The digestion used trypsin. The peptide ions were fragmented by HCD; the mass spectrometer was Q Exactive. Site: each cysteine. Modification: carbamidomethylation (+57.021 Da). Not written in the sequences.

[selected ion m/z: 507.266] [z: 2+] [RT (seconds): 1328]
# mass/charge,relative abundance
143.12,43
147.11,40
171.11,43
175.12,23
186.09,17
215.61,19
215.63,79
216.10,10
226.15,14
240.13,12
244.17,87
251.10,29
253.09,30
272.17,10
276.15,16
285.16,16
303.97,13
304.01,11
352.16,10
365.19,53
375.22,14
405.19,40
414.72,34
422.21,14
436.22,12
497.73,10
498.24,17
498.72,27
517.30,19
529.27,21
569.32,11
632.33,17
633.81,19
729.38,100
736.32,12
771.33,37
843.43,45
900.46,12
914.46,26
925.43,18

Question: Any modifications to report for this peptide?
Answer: The answer is no.

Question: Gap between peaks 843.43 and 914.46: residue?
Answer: Peak-to-peak difference 71.03; matches alanine (A), residue mass 71.04.

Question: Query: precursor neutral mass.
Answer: 1012.517 Da = 2 × (m/z − 1.00728).

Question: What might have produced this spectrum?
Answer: VANPDAAVEK
Assignment confidence: 0.99

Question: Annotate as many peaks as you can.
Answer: 143.12 -> a2; 147.11 -> y1; 171.11 -> b2; 186.09 -> internal-AN; 276.15 -> y2; 285.16 -> b3; 365.19 -> y7^2+; 375.22 -> y3; 422.21 -> y8^2+; 517.30 -> y5; 632.33 -> y6; 729.38 -> y7; 843.43 -> y8; 914.46 -> y9

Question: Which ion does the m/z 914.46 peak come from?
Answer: m/z 914.46 is y9: the last 9 residues (ANPDAAVEK), charge 1+.

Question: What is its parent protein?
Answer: Proline rich coiled-coil 2B (PRRC2B, A0AAA9RT60), residues 880 to 889.

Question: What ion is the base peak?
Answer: Ion: y7. m/z: 729.38. Corresponds to the last 7 residues (PDAAVEK), charge 1+.

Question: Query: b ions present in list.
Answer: b2 and b3.